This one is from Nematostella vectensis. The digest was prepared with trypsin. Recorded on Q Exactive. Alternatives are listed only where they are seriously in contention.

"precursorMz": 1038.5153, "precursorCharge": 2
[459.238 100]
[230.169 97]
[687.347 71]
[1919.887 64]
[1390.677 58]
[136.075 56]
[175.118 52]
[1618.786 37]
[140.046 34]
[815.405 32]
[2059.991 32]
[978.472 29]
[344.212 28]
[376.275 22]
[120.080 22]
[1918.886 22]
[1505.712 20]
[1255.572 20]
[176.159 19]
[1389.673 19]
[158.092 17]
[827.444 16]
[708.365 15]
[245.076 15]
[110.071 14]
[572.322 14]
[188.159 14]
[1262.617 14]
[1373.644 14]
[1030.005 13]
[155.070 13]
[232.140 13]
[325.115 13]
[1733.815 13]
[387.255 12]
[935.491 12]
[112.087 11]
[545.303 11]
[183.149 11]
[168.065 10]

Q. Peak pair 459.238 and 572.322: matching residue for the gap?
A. Gap 113.084: leucine or isoleucine (L/I), residue mass 113.084.

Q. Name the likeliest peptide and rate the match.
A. [+229.1629]-NDIDQYYNIYAELGR
Match confidence: confident
Alternatives: none

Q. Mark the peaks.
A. 112.087 = R-NH3 immonium, 136.075 = Y immonium, 158.092 = y1-NH3, 175.118 = y1, 230.169 = intact tag, 232.140 = y2, 344.212 = b1, 459.238 = b2, 545.303 = y5, 572.322 = b3, 687.347 = b4, 708.365 = y6, 815.405 = b5, 935.491 = y8, 978.472 = b6, 1030.005 = precursor-NH3²⁺, 1255.572 = b8, 1389.673 = y11

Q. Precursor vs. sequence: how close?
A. Calculation gives m/z 1038.5154, hence an error of -0.1 ppm.

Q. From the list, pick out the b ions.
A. b1, b2, b3, b4, b5, b6 and b8.

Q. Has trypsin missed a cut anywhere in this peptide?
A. There are none.

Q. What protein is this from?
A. Protein kinase domain-containing protein (NEMVEDRAFT_v1g96967, A7RXD2), residues 2 to 16.